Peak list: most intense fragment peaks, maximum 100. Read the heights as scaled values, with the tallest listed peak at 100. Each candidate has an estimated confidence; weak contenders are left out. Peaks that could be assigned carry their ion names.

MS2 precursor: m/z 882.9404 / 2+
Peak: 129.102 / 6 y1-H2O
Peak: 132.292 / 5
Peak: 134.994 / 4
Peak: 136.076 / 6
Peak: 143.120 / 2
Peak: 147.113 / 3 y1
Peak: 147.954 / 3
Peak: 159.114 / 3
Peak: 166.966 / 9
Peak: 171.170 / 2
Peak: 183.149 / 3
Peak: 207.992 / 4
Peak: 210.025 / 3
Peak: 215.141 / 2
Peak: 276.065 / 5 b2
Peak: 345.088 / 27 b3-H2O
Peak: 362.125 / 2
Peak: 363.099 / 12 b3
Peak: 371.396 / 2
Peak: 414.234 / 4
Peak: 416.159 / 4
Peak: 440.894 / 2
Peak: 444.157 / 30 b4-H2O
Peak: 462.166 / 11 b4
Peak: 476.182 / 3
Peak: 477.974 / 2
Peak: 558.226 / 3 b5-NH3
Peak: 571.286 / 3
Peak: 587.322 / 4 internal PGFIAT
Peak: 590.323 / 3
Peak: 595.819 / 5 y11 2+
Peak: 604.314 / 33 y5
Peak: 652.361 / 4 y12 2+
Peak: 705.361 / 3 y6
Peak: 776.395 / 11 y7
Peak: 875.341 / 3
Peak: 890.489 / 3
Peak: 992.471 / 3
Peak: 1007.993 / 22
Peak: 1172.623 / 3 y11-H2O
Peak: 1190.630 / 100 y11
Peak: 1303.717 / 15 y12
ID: C(cam)N(deam)SVLPGFIATPMTQK
Match confidence: 0.99
Close rivals: none close
Precursor error: +4.3 ppm
Explained intensity: 73%
From protein: (3R)-3-hydroxyacyl-CoA dehydrogenase (Hsd17b8, P50171)
Position in protein: 192-207
Taxon: Mus musculus
Residues the ladder does not order: C1-N2, P6-I9, P12-Q15

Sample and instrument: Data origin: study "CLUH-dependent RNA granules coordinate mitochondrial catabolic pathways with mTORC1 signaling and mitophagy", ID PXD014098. The specimen is from Mus musculus. The study asks how the mRNA-binding protein CLUH organises mitochondrial metabolism in liver cells in response to nutrients. Label-free proteomics compared primary hepatocytes from liver-specific Cluh knockout mice and wild-type littermates, under basal glucose-rich medium and after 2 h of HBSS starvation. Sample conditions: material: primary hepatocytes; genotype: liver-specific Cluh knockout. Digestion was done with trypsin. The peptide ions were fragmented by HCD; the mass spectrometer was Q Exactive.